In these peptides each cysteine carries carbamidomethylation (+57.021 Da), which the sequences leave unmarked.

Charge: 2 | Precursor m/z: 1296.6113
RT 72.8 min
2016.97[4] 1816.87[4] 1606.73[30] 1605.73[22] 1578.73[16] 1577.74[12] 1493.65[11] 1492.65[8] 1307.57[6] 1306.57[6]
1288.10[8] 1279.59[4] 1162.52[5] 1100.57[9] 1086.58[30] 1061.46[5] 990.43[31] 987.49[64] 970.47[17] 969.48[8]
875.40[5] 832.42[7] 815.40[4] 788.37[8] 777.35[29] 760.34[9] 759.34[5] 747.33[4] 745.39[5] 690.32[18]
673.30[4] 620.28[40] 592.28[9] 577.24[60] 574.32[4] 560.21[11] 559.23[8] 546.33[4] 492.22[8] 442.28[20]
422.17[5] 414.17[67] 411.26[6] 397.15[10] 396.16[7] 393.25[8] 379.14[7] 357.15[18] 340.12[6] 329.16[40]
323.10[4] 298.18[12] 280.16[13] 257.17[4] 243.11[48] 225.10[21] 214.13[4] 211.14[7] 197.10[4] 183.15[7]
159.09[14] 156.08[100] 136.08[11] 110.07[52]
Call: RGDYQPASDATSGWLPLSLYGNSH (confident)
Mods: none; Formula: C114H166N32O38; Calculated monoisotopic mass: 2591.2041 Da; Mass error: +1.5 ppm; Matched intensity: 89%; Cleavages seen: 19 of 23; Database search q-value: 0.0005; Specificity: one end was not made by the enzyme
Peak labels: 110.07 -> imm H | 136.08 -> imm Y | 156.08 -> y1 | 159.09 -> imm W | 183.15 -> int. LP-CO | 197.10 -> b2-NH3 | 211.14 -> int. LP | 214.13 -> b2 | 225.10 -> y2-H2O | 243.11 -> y2 | 280.16 -> int. PLS-H2O | 298.18 -> int. PLS | 329.16 -> b3 | 340.12 -> y3-NH3 | 357.15 -> y3 | 396.16 -> y4-H2O | 397.15 -> y4-NH3 | 411.26 -> int. LPLS | 414.17 -> y4 | 422.17 -> int. YGNS | 492.22 -> b4 | 559.23 -> y5-H2O | 560.21 -> y5-NH3 | 574.32 -> int. PLSLY | 577.24 -> y5 | 592.28 -> a5 | 620.28 -> b5 | 673.30 -> y6-NH3 | 690.32 -> y6 | 759.34 -> y7-H2O | 777.35 -> y7 | 788.37 -> b7 | 875.40 -> b8 | 969.48 -> y9-H2O | 970.47 -> y9-NH3 | 987.49 -> y9 | 990.43 -> b9 | 1061.46 -> b10 | 1100.57 -> y10 | 1162.52 -> b11 | 1288.10 -> parent-NH3²⁺ | 1306.57 -> b13 | 1307.57 -> b13+i | 1492.65 -> b14 | 1493.65 -> b14+i | 1577.74 -> a15 | 1578.73 -> a15+i | 1605.73 -> b15 | 1606.73 -> b15+i

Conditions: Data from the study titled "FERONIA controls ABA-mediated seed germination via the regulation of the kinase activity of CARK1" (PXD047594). Organism(s): Arabidopsis thaliana. Sample conditions: material: immunoprecipitated protein; extract: immunoprecipitation, tryptic digest. Proteolysis was carried out with trypsin. Spectra were acquired by HCD fragmentation; the instrument was Q Exactive HF.